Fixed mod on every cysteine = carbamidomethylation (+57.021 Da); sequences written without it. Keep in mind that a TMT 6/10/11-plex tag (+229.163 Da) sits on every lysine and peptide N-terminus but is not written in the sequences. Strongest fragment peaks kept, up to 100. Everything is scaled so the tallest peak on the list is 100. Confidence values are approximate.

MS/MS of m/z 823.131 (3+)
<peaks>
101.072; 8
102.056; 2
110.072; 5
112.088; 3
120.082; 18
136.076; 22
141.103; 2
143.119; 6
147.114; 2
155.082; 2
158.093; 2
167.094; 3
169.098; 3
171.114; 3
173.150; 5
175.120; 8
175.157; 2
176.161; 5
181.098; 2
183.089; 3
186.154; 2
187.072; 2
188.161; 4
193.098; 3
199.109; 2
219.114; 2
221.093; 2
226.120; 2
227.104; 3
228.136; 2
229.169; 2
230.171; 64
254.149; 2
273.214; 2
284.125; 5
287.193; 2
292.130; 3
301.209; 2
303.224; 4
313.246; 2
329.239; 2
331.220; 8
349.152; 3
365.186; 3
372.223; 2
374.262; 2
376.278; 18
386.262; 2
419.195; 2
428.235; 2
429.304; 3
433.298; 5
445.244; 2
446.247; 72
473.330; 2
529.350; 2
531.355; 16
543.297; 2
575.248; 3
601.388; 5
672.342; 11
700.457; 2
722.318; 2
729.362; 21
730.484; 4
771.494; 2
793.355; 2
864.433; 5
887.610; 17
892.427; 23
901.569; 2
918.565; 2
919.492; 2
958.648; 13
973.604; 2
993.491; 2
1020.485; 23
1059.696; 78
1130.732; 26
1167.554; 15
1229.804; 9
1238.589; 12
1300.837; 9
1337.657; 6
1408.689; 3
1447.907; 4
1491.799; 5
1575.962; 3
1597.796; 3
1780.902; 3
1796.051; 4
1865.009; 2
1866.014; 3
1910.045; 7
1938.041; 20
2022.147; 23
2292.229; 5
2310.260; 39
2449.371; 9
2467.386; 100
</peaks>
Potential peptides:
- TDPEGYQFAVATAKPGK, almost certain
Mods: only the fixed ones; Monoisotopic mass: 2466.3727 Da; Matched intensity: 79%; Source protein: Lipopolysaccharide export system protein LptA (lptA, Q0KEN2); Taxon: Cupriavidus necator; Neutral mass: 2466.371 Da; Residues whose order the peaks leave open: none
Assignments: 101.072: immonium Q, 102.056: immonium E, 120.082: immonium F, 136.076: immonium Y, 143.119: internal AV-CO, 155.082: internal PG, 171.114: internal AV, 187.072: internal EG, 193.098: internal GY-CO, 199.109: internal PE-CO, 219.114: internal FA, 221.093: internal GY, 227.104: internal PE, 230.171: cleaved tag, 284.125: internal PEG, 292.130: internal YQ, 303.224: a1, 331.220: b1, 349.152: internal GYQ, 376.278: y1, 428.235: b2-H2O, 429.304: internal AK, 433.298: y2, 446.247: b2, 543.297: b3, 575.248: internal PEGYQ, 601.388: internal ATAK, 672.342: b4, 722.318: internal PEGYQF, 729.362: b5, 864.433: a6, 887.610: y4, 892.427: b6, 958.648: y5, 1020.485: b7, 1059.696: y6, 1130.732: y7, 1167.554: b8, 1229.804: y8, 1238.589: b9, 1300.837: y9, 1337.657: b10, 1408.689: b11, 1447.907: y10, 1575.962: y11, 1796.051: y13, 1910.045: a14, 1938.041: b14, 2022.147: y15, 2467.386: p

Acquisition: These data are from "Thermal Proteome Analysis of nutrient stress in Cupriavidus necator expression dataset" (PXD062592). Sample source (organism): Cupriavidus necator H16. Cells lysed in urea or heated over a 30–100 °C gradient then lysed; tryptic digestion, TMT-10plex labelling for thermal profiling; nano-LC C18, 300 min gradient; Q Exactive positive mode, top-12 DDA HCD; MaxQuant search. Sample details: strain: H16; material: cells. The proteins underwent trypsin digestion. The instrument in this experiment was Q Exactive. The peak lists were processed by MaxQuant, which moves fragments of known charge to their 1+ m/z.